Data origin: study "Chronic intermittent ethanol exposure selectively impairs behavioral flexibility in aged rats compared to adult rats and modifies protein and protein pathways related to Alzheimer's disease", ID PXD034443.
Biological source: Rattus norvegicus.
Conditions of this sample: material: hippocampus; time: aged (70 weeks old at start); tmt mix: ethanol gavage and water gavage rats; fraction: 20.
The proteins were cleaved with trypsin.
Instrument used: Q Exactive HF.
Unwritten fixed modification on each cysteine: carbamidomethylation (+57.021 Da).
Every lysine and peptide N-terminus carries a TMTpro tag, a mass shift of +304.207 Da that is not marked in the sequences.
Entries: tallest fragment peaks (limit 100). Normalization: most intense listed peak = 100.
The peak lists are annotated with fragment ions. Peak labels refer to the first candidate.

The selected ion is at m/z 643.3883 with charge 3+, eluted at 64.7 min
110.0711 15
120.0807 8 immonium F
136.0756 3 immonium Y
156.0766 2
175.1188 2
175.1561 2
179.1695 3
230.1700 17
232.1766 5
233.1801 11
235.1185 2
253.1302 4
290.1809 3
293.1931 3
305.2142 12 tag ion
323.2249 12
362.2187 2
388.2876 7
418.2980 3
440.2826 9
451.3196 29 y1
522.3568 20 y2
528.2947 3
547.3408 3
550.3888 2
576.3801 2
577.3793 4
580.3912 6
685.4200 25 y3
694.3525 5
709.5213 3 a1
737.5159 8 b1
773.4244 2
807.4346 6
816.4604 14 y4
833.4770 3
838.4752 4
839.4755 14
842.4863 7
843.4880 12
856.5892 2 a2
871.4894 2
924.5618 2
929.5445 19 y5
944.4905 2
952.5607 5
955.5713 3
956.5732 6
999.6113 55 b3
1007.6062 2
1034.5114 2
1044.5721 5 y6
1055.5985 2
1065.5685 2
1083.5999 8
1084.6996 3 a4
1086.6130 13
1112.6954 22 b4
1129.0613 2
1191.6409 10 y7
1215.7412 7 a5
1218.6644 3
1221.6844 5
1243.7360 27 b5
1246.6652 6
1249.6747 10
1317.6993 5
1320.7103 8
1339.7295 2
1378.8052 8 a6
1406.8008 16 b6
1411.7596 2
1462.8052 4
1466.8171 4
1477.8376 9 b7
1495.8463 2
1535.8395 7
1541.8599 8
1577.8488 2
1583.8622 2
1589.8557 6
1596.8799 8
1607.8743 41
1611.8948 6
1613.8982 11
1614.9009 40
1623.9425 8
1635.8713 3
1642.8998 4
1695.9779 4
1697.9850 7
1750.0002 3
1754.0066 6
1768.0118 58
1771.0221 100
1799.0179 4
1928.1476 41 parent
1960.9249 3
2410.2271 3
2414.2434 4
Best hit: KFDLMYAK (0.99)
PTMs: only the fixed ones | Elemental formula: C72[13C]21H149N13[15N]6O21S | Precursor mass error: +0.4 ppm | Matched intensity: 36% | Cleavages seen: 7 of 7 | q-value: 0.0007 | Precursor neutral mass: 1927.143 Da | Order not fixed by the main ion series: none